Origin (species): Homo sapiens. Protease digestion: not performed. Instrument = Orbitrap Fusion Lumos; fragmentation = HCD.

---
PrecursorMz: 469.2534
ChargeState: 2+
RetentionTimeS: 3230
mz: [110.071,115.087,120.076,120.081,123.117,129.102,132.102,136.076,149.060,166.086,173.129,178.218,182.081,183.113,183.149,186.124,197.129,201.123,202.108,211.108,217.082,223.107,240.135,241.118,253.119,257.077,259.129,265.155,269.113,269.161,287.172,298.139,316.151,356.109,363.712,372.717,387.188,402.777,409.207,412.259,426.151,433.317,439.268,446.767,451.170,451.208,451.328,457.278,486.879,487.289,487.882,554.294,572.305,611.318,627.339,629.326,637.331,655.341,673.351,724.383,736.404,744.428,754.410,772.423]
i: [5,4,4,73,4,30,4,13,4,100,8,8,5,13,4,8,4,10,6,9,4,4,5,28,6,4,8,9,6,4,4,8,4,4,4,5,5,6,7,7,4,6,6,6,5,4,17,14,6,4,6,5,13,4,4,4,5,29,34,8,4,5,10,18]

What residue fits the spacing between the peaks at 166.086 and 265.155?
Peak-to-peak difference 99.069; matches valine (V), residue mass 99.068.

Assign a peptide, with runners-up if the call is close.
GKTAVDTVF (confidence 0.99)

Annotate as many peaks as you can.
imm(F)	120.08
y1	166.09
int TV-CO	173.13
int TV-H2O	183.11
b2	186.12
int TV	201.12
int DT	217.08
y2	265.16
b3-H2O	269.16
b3	287.17
int VDT-H2O	298.14
int VDT	316.15
int TAVD	387.19
b5-H2O	439.27
b5	457.28
b6-H2O	554.29
b6	572.31
b7-H2O	655.34
b7	673.35
a8	744.43
b8-H2O	754.41
b8	772.42

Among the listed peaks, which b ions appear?
b2, b3, b5, b6, b7 and b8.

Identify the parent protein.
Kelch-like protein 9 (KLHL9, Q9P2J3), residues 362 to 370; it is shared, with other genes numbering 1.

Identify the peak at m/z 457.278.
The peak at m/z 457.278 is assigned to b5, which represents the first 5 residues (GKTAV), charge 1+.